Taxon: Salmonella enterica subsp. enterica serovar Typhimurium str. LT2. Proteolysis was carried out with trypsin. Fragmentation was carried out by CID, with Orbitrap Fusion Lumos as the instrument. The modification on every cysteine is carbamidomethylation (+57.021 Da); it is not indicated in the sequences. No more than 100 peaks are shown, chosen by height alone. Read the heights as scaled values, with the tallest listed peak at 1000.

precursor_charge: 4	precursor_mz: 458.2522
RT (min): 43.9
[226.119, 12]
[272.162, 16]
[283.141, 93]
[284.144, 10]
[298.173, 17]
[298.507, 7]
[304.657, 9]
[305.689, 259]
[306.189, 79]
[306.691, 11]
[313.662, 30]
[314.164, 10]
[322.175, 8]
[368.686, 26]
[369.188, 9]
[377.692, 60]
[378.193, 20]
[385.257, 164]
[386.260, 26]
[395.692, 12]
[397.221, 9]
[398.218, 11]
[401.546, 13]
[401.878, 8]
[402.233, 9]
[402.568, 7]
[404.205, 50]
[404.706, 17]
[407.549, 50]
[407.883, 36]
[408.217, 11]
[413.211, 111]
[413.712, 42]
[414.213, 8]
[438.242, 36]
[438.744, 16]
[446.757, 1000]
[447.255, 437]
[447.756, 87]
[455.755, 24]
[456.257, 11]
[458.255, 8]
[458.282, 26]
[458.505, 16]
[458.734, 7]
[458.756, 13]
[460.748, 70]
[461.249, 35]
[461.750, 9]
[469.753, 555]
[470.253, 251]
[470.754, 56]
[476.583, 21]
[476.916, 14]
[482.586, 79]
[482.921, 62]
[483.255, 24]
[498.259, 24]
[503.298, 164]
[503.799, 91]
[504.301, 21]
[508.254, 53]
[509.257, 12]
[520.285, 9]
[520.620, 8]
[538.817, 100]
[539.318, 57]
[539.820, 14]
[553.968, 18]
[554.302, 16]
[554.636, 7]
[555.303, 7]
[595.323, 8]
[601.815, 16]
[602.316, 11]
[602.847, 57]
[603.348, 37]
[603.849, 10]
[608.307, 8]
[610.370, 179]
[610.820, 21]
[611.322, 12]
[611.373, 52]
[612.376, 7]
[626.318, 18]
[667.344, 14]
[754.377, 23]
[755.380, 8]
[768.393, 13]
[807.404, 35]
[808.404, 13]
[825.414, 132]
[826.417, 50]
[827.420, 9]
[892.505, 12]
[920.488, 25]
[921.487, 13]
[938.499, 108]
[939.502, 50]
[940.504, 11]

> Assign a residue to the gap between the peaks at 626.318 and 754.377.
A gap of 128.059 fits glutamine (Q), residue mass 128.059.

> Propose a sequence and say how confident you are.
VATPEQQAIPGQPQPIR
Reliability: almost certain

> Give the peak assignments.
m/z 226.119: internal QP
m/z 272.162: b3+
m/z 283.141: internal PGQ
m/z 284.144: internal PGQ isotope
m/z 305.689: y5++
m/z 306.189: y5++ isotope
m/z 306.691: y5++ 2nd isotope
m/z 385.257: y3+
m/z 386.260: y3+ isotope
m/z 438.242: y8-NH3++
m/z 438.744: y8-NH3++ isotope
m/z 446.757: y8++
m/z 447.255: y8++ isotope
m/z 447.756: y8++ 2nd isotope
m/z 458.255: parent++++
m/z 458.505: parent++++ isotope
m/z 458.756: parent++++ 2nd isotope
m/z 498.259: b5+
m/z 503.298: y9++
m/z 503.799: y9++ isotope
m/z 504.301: y9++ 2nd isotope
m/z 508.254: internal PGQPQ
m/z 509.257: internal PGQPQ isotope
m/z 538.817: y10++
m/z 539.318: y10++ isotope
m/z 539.820: y10++ 2nd isotope
m/z 602.847: y11++
m/z 603.348: y11++ isotope
m/z 603.849: y11++ 2nd isotope
m/z 608.307: b6-H2O+
m/z 610.370: y5+
m/z 611.373: y5+ isotope
m/z 612.376: y5+ 2nd isotope
m/z 626.318: b6+
m/z 667.344: internal PEQQAI
m/z 754.377: b7+
m/z 755.380: b7+ isotope
m/z 807.404: b8-H2O+
m/z 808.404: b8-H2O+ isotope
m/z 825.414: b8+
m/z 826.417: b8+ isotope
m/z 827.420: b8+ 2nd isotope
m/z 892.505: y8+
m/z 920.488: b9-H2O+
m/z 921.487: b9-H2O+ isotope
m/z 938.499: b9+
m/z 939.502: b9+ isotope
m/z 940.504: b9+ 2nd isotope

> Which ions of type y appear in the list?
y3, y5, y8, y9, y10 and y11.

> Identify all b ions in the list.
b3, b5, b6, b7, b8 and b9.